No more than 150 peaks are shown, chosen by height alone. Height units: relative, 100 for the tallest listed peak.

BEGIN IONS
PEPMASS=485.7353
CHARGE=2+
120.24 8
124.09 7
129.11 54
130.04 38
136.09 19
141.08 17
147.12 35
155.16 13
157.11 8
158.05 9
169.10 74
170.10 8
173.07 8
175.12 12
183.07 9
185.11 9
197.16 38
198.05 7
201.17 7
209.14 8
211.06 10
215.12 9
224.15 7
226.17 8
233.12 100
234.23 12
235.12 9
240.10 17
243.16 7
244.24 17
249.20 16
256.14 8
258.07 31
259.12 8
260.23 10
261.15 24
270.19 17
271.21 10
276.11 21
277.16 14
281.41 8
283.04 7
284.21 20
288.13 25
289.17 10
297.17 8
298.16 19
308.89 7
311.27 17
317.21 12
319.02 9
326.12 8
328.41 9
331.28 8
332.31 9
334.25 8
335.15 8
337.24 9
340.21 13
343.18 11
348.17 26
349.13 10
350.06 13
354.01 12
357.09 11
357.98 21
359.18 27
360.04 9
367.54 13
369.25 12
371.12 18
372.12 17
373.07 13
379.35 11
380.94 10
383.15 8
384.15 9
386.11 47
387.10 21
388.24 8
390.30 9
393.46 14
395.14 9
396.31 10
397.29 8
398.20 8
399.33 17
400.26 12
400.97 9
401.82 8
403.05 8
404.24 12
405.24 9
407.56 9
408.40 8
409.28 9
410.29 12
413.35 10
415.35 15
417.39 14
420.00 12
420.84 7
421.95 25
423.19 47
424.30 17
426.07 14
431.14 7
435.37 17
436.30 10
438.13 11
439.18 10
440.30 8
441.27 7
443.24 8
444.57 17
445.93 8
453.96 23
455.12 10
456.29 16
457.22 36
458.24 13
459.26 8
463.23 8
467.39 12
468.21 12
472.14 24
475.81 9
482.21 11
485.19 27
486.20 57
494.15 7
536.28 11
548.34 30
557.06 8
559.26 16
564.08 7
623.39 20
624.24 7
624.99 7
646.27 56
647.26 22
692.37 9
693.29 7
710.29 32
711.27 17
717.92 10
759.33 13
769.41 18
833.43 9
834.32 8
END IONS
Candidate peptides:
1) M(ox)LSSIM(ox)EK (confidence 99%)
Calculated mass: 969.4511 Da; Mass error: +5.1 ppm; Matched intensity: 20%; Species: Rattus norvegicus; Neutral mass: 969.456 Da; Residues whose order the peaks leave open: M1-L2
Annotation: 129.11 y1-H2O, 147.12 y1, 233.12 a2, 243.16 b2-H2O, 261.15 b2, 276.11 y2, 348.17 b3, 423.19 y3, 424.30 y3 M+1, 536.28 y4, 548.34 b5, 623.39 y5, 624.24 y5 M+1, 710.29 y6, 711.27 y6 M+1

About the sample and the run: The sample was prepared from Rattus norvegicus. Experimental condition: strain: Sprague Dawley; material: ventral tegmental area tissue; extract: RIPA lysate, SDS-PAGE in-gel trypsin digest. Spectrometer: Orbitrap Fusion Lumos. Expect fragment mass errors of up to 0.5 m/z.